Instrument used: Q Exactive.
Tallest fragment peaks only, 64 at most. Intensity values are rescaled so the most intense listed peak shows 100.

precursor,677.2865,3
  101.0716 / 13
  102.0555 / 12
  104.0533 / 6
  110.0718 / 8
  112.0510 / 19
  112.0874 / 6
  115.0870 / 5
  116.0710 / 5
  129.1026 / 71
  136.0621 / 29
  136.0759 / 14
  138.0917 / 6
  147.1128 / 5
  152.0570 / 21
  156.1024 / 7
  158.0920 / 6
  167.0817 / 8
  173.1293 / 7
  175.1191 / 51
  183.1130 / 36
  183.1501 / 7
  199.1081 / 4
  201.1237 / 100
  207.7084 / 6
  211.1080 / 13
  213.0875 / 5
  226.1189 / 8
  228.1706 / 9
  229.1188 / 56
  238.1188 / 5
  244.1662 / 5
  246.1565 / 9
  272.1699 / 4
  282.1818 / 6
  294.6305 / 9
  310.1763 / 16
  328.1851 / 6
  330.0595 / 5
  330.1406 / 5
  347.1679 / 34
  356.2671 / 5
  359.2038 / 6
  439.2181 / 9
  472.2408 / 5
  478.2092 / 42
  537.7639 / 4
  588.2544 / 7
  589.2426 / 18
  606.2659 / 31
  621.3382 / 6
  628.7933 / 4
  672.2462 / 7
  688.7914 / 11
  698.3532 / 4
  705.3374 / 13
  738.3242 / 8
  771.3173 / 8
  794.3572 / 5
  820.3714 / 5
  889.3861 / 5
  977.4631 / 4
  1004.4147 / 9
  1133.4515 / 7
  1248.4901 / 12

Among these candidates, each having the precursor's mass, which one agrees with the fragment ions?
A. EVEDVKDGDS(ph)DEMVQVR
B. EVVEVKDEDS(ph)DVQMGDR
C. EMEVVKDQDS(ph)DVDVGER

B fits best. b and y ions matched in the spectrum: 2 for A, 8 for B and 3 for C.

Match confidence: near certain, 99%
Ion assignments: 175.1191 is y1 | 347.1679 is y3 | 478.2092 is y4 | 606.2659 is y5 | 705.3374 is y6 | 820.3714 is y7 | 229.1188 is b2 | 328.1851 is b3 | 158.0920 is y1-17 | 330.1406 is y3-17 | 588.2544 is y5-18 | 589.2426 is y5-17 | 294.6305 is y5-18^2 | 889.3861 is y8-98 | 1004.4147 is y9-98 | 1133.4515 is y10-98 | 1248.4901 is y11-98 | 688.7914 is y12-98^2 | 738.3242 is y13-98^2 | 211.1080 is b2-18 | 310.1763 is b3-18 | 439.2181 is b4-18 | 102.0555 is a1 | 201.1237 is a2 | 228.1706 is int. VK | 472.2408 is int. EVKD | 101.0716 is imm. Q | 104.0533 is imm. M | 112.0874 is imm. R-17